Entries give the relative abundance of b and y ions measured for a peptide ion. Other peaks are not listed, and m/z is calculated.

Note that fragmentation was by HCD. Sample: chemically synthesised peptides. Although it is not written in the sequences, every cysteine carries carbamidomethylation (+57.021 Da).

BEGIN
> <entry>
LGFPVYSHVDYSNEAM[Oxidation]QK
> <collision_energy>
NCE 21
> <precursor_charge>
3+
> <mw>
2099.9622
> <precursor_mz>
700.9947
m/z | Relative intensity | Ion
147.11 | 16 | y1
171.11 | 46 | b2
318.18 | 150 | b3
415.23 | 11 | b4
493.24 | 26 | y4
514.30 | 9 | b5
600.76 | 6 | y10²⁺
622.29 | 11 | y5
669.29 | 13 | y11²⁺
677.37 | 10 | b6
712.81 | 24 | y12²⁺
736.33 | 18 | y6
794.34 | 52 | y13²⁺
804.87 | 9 | b14²⁺
823.36 | 22 | y7
843.88 | 59 | y14²⁺
892.40 | 999 | y15²⁺
965.94 | 57 | y16²⁺
986.42 | 20 | y8
994.45 | 142 | y17²⁺
1101.45 | 14 | y9
1200.52 | 6 | y10
END

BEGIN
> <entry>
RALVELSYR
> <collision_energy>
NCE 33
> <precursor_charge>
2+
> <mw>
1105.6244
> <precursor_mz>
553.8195
m/z | Relative intensity | Ion
175.12 | 999 | y1
228.15 | 40 | b2
338.18 | 64 | y2
341.23 | 42 | b3
341.72 | 43 | b6²⁺
425.21 | 94 | y3
440.30 | 158 | b4
538.30 | 488 | y4
569.34 | 747 | b5
667.34 | 264 | y5
682.42 | 356 | b6
766.41 | 269 | y6
769.46 | 554 | b7
879.49 | 342 | y7
932.52 | 328 | b8
950.53 | 734 | y8
END

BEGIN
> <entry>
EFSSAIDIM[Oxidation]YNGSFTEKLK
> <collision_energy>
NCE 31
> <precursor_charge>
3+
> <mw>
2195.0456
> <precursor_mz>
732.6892
m/z | Relative intensity | Ion
147.11 | 750 | y1
260.20 | 453 | y2
277.12 | 435 | b2
388.29 | 389 | y3
667.33 | 486 | y11²⁺
723.87 | 999 | y12²⁺
781.38 | 840 | y13²⁺
837.92 | 829 | y14²⁺
852.48 | 163 | y7
873.44 | 559 | y15²⁺
909.50 | 894 | y8
916.96 | 444 | y16²⁺
960.47 | 502 | y17²⁺
1023.55 | 765 | y9
1186.61 | 989 | y10
1333.65 | 387 | y11
END

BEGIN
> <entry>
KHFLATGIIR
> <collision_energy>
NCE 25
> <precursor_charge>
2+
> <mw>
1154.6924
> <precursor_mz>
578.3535
m/z | Relative intensity | Ion
175.12 | 24 | y1
266.16 | 98 | b2
288.20 | 6 | y2
413.23 | 39 | b3
458.31 | 8 | y4
514.31 | 999 | y9²⁺
526.31 | 29 | b4
559.36 | 34 | y5
597.35 | 10 | b5
630.39 | 61 | y6
743.48 | 114 | y7
755.42 | 5 | b7
868.50 | 7 | b8
890.55 | 307 | y8
981.59 | 11 | b9
1027.60 | 54 | y9
END

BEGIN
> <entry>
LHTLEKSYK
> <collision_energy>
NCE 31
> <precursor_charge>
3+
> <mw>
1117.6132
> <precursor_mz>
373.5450
m/z | Relative intensity | Ion
147.11 | 525 | y1
199.11 | 42 | y3²⁺
251.15 | 999 | b2
263.16 | 29 | y4²⁺
310.18 | 281 | y2
352.20 | 207 | b3
397.21 | 415 | y3
525.30 | 213 | y4
654.35 | 125 | y5
767.43 | 39 | y6
868.48 | 37 | y7
END

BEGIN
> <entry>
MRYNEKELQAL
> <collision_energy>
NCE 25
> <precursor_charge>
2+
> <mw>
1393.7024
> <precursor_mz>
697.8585
m/z | Relative intensity | Ion
331.20 | 186 | y3
532.76 | 277 | b8²⁺
596.79 | 516 | b9²⁺
632.31 | 999 | b10²⁺
694.30 | 363 | b5
822.39 | 275 | b6
951.44 | 311 | b7
1064.52 | 389 | b8
END

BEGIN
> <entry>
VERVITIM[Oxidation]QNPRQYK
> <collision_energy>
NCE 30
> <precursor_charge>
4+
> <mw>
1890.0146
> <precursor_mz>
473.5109
m/z | Relative intensity | Ion
147.11 | 274 | y1
229.12 | 79 | b2
242.65 | 76 | b4²⁺
299.19 | 22 | b5²⁺
310.18 | 62 | y2
346.20 | 31 | y5²⁺
349.71 | 65 | b6²⁺
385.22 | 258 | b3
398.54 | 61 | y9³⁺
403.22 | 55 | y6²⁺
432.22 | 47 | y10³⁺
438.23 | 34 | y3
467.25 | 202 | y7²⁺
484.29 | 454 | b4
540.77 | 999 | y8²⁺
554.98 | 187 | y13³⁺
594.34 | 46 | y4
597.31 | 282 | y9²⁺
597.99 | 646 | y14³⁺
647.83 | 471 | y10²⁺
691.39 | 229 | y5
698.42 | 309 | b6
704.37 | 45 | y11²⁺
805.43 | 161 | y6
811.50 | 33 | b7
933.49 | 119 | y7
1080.53 | 40 | y8
END